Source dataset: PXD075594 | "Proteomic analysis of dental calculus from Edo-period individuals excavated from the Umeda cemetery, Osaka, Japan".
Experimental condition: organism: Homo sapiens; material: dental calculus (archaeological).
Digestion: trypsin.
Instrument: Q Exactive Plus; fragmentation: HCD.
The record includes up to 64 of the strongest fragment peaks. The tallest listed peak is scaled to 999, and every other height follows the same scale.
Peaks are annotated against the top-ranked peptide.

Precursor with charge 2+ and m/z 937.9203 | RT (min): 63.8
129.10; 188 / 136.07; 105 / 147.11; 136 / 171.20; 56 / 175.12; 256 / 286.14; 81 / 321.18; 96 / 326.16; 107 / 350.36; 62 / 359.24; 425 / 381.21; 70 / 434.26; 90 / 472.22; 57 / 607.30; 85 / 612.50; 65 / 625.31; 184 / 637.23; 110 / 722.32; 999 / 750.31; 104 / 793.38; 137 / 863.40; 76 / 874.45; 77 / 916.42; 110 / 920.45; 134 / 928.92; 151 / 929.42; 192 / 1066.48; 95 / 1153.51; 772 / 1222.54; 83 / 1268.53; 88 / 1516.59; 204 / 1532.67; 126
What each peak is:
136.07: imm. Y
175.12: y1
326.16: b2-NH3
359.24: y3
607.30: b4
722.32: b5
793.38: y7
928.92: precursor-H2O++
929.42: precursor-H2O++ M+1
1066.48: y10
1153.51: y11
1268.53: y12
1516.59: b13
1532.67: y14
Putative peptide: WRYTN(deam)SGSESTMDAIR [90%]
Calculated monoisotopic mass: 1873.8265 Da
Intensity explained: 68%
Bonds covered: 7 of 15
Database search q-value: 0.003
Residues whose order the peaks leave open: W1-R2, Y3-T4, G7-E9, S10-D13, A14-I15